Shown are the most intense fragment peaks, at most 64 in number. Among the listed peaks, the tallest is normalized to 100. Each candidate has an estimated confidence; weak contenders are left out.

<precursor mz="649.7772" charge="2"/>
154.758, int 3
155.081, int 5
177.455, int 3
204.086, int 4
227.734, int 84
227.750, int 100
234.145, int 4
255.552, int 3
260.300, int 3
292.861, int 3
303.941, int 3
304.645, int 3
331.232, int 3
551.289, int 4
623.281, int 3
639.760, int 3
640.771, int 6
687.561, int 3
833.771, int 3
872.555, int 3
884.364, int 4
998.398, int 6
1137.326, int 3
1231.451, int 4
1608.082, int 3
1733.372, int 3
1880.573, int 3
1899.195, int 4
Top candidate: AGATNTC(cam)TQC(cam)SK (90%)
Theoretical neutral mass: 1297.5391 Da; Precursor error: +0.6 ppm
Peak assignments: 234.145 is y2+, 623.281 is y5+, 884.364 is y7+, 998.398 is y8+, 640.771 is precursor-H2O++

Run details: The digest was prepared with trypsin. For these spectra the fragmentation method was HCD.